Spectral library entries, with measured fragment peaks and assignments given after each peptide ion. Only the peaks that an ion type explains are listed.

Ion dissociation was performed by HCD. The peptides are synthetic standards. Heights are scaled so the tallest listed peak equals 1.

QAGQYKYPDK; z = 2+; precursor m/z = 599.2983
101.071 / 0.06 [a1]
129.102 / 0.38 [y1-H2O]
130.086 / 0.12 [y1-NH3]
136.076 / 0.14 [immonium Y]
147.113 / 0.27 [y1]
172.108 / 0.14 [a2]
182.092 / 0.07 [b2-H2O]
183.076 / 0.06 [b2-NH3]
186.087 / 0.10 [internal GQ]
200.102 / 0.09 [b2]
213.086 / 0.06 [internal PD]
257.124 / 0.13 [b3]
262.139 / 0.12 [y2]
292.166 / 0.09 [internal YK]
341.180 / 0.09 [y3-H2O]
359.192 / 0.61 [y3]
368.155 / 0.16 [b4-NH3]
499.747 / 0.08 [y8++]
504.243 / 0.07 [y4-H2O]
517.242 / 0.11 [b9-H2O++]
522.256 / 0.26 [y4]
526.249 / 0.07 [b9++]
531.222 / 0.08 [b5-NH3]
535.268 / 0.09 [y9++]
590.292 / 0.78 [parent-H2O++]
590.788 / 1.00 [parent-NH3++]
650.351 / 0.12 [y5]
658.330 / 0.09 [b6-H2O]
813.415 / 0.18 [y6]
822.378 / 0.18 [b7-NH3]
998.493 / 0.21 [y8]
1033.464 / 0.09 [b9-H2O]
1034.463 / 0.09 [b9-NH3]
1069.527 / 0.07 [y9]
ID confidence: 0.99